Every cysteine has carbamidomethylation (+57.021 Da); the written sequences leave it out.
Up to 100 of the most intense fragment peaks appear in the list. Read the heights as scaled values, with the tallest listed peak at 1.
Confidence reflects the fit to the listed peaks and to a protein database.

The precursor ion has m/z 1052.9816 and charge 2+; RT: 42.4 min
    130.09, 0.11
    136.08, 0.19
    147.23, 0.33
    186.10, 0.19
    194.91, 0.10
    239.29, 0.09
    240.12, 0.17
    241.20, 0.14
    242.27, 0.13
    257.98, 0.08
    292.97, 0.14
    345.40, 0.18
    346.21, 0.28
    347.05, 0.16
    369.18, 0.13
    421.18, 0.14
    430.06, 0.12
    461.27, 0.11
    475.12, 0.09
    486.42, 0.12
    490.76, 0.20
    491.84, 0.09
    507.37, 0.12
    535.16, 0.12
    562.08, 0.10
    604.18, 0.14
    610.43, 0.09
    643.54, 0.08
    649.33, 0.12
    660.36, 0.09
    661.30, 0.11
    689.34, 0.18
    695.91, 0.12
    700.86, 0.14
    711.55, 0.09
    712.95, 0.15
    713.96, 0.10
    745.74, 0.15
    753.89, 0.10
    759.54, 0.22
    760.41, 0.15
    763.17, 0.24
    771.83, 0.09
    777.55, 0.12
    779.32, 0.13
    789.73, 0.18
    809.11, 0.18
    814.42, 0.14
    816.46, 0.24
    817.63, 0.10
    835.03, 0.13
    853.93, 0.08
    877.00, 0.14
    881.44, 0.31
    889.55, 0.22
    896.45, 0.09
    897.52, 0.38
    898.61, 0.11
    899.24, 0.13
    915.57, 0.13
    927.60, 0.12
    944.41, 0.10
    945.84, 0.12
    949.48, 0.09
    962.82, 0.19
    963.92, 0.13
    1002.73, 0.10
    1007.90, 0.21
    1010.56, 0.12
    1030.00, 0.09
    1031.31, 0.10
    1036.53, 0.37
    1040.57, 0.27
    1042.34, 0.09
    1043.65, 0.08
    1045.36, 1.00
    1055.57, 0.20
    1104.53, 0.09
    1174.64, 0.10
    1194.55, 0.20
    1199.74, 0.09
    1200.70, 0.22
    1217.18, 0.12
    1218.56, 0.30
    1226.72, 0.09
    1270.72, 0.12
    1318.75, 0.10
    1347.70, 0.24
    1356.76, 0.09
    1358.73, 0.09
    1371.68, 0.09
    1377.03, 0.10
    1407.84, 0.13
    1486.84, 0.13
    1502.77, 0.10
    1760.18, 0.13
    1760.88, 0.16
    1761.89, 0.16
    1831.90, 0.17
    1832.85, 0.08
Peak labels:
y1: 147.23
y4: 461.27
y8: 889.55
y9: 1045.36
y14: 1502.77
b4: 475.12
b6: 660.36
b7: 759.54
y1-NH3: 130.09
b3 or y3: 346.21
y11-H2O or b11-NH3: 1199.74
imm. Y: 136.08
Best candidate: [Gln->pyro-Glu]-QAYEQGVETARENANDAQK
Est. probability: 99%
Next best: -
Modified residues: cyclisation to pyroglutamate on the N-terminus
Molecular formula: C86H133N27O35
Error: +1.4 ppm
Matched intensity: 18%
Bond coverage: 8 of 18
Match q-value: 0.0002
Organism: Methylorubrum extorquens
Precursor neutral mass: 2103.949 Da

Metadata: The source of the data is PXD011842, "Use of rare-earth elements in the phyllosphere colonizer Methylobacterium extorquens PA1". The material is from Methylorubrum extorquens PA1. Conditions of this sample: strain: PA1; material: bacterial cells. Proteins were proteolysed with trypsin. How were the spectra acquired? On Orbitrap Fusion, using HCD. Low-resolution MS/MS; allow 0.5 m/z on fragment masses.